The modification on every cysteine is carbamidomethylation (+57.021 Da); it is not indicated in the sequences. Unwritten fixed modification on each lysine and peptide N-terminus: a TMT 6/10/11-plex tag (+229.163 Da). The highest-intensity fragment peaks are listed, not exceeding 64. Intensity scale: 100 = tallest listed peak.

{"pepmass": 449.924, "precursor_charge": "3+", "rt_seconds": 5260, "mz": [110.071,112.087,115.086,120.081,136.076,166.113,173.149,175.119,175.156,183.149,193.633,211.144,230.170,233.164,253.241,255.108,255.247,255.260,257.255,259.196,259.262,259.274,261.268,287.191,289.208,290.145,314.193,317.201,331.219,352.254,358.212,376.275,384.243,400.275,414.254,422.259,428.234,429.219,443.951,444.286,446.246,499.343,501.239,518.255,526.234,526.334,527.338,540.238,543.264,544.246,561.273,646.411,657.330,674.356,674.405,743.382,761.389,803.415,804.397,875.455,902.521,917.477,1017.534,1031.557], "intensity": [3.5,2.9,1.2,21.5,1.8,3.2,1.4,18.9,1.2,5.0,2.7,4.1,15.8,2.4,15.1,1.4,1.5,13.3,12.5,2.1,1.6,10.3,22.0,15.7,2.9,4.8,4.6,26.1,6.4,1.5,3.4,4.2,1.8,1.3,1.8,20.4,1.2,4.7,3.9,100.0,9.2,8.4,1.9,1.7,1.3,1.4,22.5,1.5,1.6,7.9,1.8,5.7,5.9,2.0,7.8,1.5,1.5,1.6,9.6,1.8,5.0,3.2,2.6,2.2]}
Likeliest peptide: SPLFIDDRR - firm, 99%
PTMs: only the fixed ones; Theoretical neutral mass: 1346.7509 Da; Intensity explained: 44%; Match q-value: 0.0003; Protein match: Acid ceramidase (MGAL_10B085643, A0A8B6D4D9); Species: Mytilus galloprovincialis; Measured neutral mass: 1346.750 Da; Stretches of unproven order: none
Ions assigned: 175.119 -> y1, 331.219 -> y2, 166.113 -> y2++, 446.246 -> y3, 561.273 -> y4, 674.356 -> y5, 1031.557 -> y8, 317.201 -> b1, 414.254 -> b2, 527.338 -> b3, 674.405 -> b4, 902.521 -> b6, 1017.534 -> b7, 314.193 -> y2-NH3, 428.234 -> y3-H2O, 429.219 -> y3-NH3, 543.264 -> y4-H2O, 544.246 -> y4-NH3, 657.330 -> y5-NH3, 803.415 -> y6-H2O, 804.397 -> y6-NH3, 917.477 -> y7-NH3, 289.208 -> a1, 499.343 -> a3, 646.411 -> a4, 358.212 -> PLF internal, 112.087 -> Imm-R-NH3, 120.081 -> Imm-F, 230.170 -> whole tag

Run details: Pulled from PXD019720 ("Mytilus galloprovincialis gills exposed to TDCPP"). Sample organism: Mytilus galloprovincialis. Sample details: run type: fraction series; material: gills; mixed conditions: control, solvent control (acetone) and TDCPP 10 µg/L at 7 and 28 days; extract: high pH reversed-phase peptide fraction; fraction: fraction 5. Peptides were produced with trypsin as the protease. The spectra were recorded on LTQ Orbitrap Elite.